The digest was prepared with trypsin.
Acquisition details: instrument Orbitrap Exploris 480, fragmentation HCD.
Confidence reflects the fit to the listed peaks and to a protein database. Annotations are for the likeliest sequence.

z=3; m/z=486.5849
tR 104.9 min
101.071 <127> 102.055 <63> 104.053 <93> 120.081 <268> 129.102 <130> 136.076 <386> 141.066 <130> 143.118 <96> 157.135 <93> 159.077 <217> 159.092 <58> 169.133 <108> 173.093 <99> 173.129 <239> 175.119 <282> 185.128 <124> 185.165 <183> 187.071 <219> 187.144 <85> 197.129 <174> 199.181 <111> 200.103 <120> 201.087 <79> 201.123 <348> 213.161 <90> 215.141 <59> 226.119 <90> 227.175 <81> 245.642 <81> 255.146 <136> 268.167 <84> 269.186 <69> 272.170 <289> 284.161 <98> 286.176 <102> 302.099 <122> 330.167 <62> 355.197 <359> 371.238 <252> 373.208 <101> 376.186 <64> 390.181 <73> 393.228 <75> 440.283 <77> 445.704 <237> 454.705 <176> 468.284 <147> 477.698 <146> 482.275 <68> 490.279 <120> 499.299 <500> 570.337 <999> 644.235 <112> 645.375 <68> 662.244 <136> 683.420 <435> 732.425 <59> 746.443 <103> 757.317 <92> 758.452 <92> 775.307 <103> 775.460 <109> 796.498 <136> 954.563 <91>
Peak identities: y1 +R = 175.119, y2 +P = 272.170, y3 +V = 371.238, y4 +Q = 499.299, y5 +A = 570.337, y6 +L = 683.420, y7 +L = 796.498, y9 +SA = 954.563, b2 +AD = 187.071, b7 = 662.244, y2-NH3 = 255.146, y4-NH3 = 482.275, b7-H2O = 644.235, b8-H2O = 757.317, a2 = 159.077, int. AL-CO = 157.135, int. VP-CO = 169.133, int. AL = 185.128, int. VP = 197.129, int. LL-CO = 199.181, int. AQ = 200.103, int. LL = 227.175, int. DEG = 302.099, immonium Q = 101.071, immonium E = 102.055, immonium M = 104.053
Suggested sequence: ADEGMSALLAQVPR - very strong, 99%
Modified residues: none; Formula: C61H104N18O21S; Theoretical neutral mass: 1456.7344 Da; Precursor error: -1.1 ppm; Share of listed intensity explained: 51%; Precursor neutral mass: 1456.733 Da; Order taken from the database: A1-D2, E3-M5, S6-A7